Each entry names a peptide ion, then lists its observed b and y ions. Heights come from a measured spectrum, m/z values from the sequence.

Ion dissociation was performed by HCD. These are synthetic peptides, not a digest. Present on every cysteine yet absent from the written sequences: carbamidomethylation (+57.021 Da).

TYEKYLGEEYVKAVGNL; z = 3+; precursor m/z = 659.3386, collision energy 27
[
132.102;100% (y1)
246.145;25% (y2)
265.118;76% (b2)
303.166;20% (y3)
343.163;8% (b5++)
394.161;27% (b3)
402.235;8% (y4)
432.253;5% (y8++)
473.272;7% (y5)
492.737;15% (b8++)
522.256;13% (b4)
557.259;21% (b9++)
601.367;69% (y6)
638.790;11% (b10++)
685.319;24% (b5)
700.435;51% (y7)
752.372;5% (b12++)
787.891;35% (b13++)
798.403;48% (b6)
837.425;35% (b14++)
855.425;21% (b7)
856.449;46% (y15++)
863.499;42% (y8)
865.935;16% (b15++)
922.957;47% (b16++)
937.980;5% (y16++)
984.467;33% (b8)
992.541;13% (y9)
1113.510;45% (b9)
1178.605;7% (y11)
1276.573;19% (b10)
1375.642;26% (b11)
]

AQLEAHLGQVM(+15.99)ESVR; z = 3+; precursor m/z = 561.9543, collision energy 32
[
175.119;10% (y1)
200.103;85% (b2)
274.187;2% (y2)
313.187;6% (b3)
319.152;1% (y5++)
361.219;16% (y3)
368.687;4% (y6++)
490.262;25% (y4)
586.298;39% (y10++)
621.817;28% (y11++)
637.297;30% (y5)
686.338;27% (y12++)
736.366;15% (y6)
742.880;100% (y13++)
763.410;2% (b7)
864.424;11% (y7)
921.446;73% (y8)
948.490;9% (b9)
1034.530;35% (y9)
1171.589;2% (y10)
1242.626;2% (y11)
]

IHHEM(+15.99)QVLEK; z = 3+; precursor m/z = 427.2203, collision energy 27
[
147.113;53% (y1)
251.150;22% (b2)
276.155;21% (y2)
332.647;13% (b5++)
389.239;30% (y3)
396.677;34% (b6++)
446.211;51% (b7++)
488.308;23% (y4)
502.753;19% (b8++)
515.255;36% (y8++)
517.252;10% (b4)
567.274;11% (b9++)
583.785;100% (y9++)
616.366;11% (y5)
792.346;18% (b6)
891.414;17% (b7)
]